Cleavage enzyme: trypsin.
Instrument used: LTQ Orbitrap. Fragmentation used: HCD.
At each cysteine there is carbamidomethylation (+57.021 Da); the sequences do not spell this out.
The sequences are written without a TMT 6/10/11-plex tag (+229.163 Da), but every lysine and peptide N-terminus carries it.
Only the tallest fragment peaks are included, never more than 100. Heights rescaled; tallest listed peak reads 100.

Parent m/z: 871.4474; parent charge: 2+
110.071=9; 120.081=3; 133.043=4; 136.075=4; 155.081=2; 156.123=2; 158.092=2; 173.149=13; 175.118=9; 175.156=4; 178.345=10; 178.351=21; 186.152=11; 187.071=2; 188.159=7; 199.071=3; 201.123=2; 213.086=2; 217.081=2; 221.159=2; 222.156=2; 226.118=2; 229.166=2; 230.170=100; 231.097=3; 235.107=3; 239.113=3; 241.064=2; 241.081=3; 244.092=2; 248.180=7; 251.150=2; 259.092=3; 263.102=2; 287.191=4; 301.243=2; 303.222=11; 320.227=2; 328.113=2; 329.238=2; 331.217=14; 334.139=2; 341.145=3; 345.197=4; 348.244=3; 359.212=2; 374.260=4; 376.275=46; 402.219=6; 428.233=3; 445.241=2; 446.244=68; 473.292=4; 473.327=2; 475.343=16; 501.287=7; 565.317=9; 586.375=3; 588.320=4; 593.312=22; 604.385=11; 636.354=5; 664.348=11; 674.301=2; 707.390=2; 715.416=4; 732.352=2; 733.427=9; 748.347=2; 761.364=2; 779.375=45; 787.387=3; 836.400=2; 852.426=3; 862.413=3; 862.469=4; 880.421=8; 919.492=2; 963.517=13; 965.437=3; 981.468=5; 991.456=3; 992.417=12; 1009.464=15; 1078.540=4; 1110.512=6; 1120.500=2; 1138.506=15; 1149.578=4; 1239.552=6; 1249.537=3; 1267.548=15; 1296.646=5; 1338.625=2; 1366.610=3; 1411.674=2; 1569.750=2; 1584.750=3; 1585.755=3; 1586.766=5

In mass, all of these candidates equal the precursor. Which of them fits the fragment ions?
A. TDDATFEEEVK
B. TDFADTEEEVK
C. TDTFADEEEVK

Which one? B, TDFADTEEEVK. b and y ions matched to peaks: 14 for A, 20 for B and 14 for C.

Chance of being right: 99%
Ions assigned: 376.275: y_1 +K | 475.343: y_2 +V | 604.385: y_3 +E | 733.427: y_4 +E | 862.469: y_5 +E | 963.517: y_6 +T | 1078.540: y_7 +D | 1149.578: y_8 +A | 1296.646: y_9 +F | 1411.674: y_10 +D | 331.217: b_1 +T | 446.244: b_2 +D | 593.312: b_3 +F | 664.348: b_4 +A | 779.375: b_5 +D | 880.421: b_6 +T | 1009.464: b_7 +E | 1138.506: b_8 +E | 1267.548: b_9 +E | 1366.610: b_10 +V | 586.375: y_3-H2O | 715.416: y_4-H2O | 428.233: b_2-H2O | 761.364: b_5-H2O | 862.413: b_6-H2O | 991.456: b_7-H2O | 1120.500: b_8-H2O | 1249.537: b_9-H2O | 303.222: a_1 | 565.317: a_3 | 636.354: a_4 | 852.426: a_6 | 981.468: a_7 | 1110.512: a_8 | 1239.552: a_9 | 1338.625: a_10 | 187.071: int AD | 199.071: int DT-H2O | 213.086: int TE-H2O | 217.081: int DT | 231.097: int TE | 235.107: int DF-CO | 241.081: int EE-H2O | 259.092: int EE | 263.102: int DF | 334.139: int DFA | 120.081: F immonium | 230.170: cleaved tag